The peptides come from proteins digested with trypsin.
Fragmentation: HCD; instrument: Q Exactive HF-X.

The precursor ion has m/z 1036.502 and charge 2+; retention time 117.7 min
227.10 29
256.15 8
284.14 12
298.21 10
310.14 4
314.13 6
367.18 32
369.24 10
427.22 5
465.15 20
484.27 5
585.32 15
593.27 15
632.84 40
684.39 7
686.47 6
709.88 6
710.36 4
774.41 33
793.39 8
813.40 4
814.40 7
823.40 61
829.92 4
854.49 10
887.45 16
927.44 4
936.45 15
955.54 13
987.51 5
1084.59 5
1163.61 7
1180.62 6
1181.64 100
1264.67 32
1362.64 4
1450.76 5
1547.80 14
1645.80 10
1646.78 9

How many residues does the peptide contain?
The peptide is 18 residues long.

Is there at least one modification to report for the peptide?
Yes. What should be reported: phosphorylation on T7 and a SILAC label on K18.

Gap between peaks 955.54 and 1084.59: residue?
The difference is 129.05, which corresponds to glutamate (E), residue mass 129.04.

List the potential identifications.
{"LSPEPWT[+79.9663]PETGLVTDAFK[+4.0251]": "very high, 99%"}

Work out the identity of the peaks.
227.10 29 PE internal
256.15 8 PW-CO internal
284.14 12 PW internal
298.21 10 y(2)
310.14 4 none
314.13 6 SPE internal
367.18 32 none
369.24 10 y(3)
427.22 5 b(4)
465.15 20 PWT[+79.9663] internal
484.27 5 y(4)
585.32 15 y(5)
593.27 15 none
632.84 40 y(12)-H3PO4^2+
684.39 7 y(6)
686.47 6 none
709.88 6 none
710.36 4 b(6)
774.41 33 y(14)-H3PO4^2+
793.39 8 b(7)-H3PO4
813.40 4 none
814.40 7 y(14)-H2O^2+
823.40 61 y(14)^2+
829.92 4 none
854.49 10 y(8)
887.45 16 y(16)-H3PO4^2+
927.44 4 y(16)-H2O^2+
936.45 15 y(16)^2+
955.54 13 y(9)
987.51 5 prec-H3PO4^2+
1084.59 5 y(10)
1163.61 7 y(11)-H2O
1180.62 6 none
1181.64 100 y(11)
1264.67 32 y(12)-H3PO4
1362.64 4 y(12)
1450.76 5 y(13)-H3PO4
1547.80 14 y(14)-H3PO4
1645.80 10 y(14)
1646.78 9 none

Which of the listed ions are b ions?
b4 and b6.

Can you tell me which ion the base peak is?
m/z 1181.64 corresponds to y(11), i.e. the last 11 residues (PETGLVTDAFK), charge 1+.

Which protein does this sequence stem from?
Fatty acid CoA ligase Acsl3 (ACSL3, O95573), residues 682 to 699 (other genes whose proteins hold it: 1).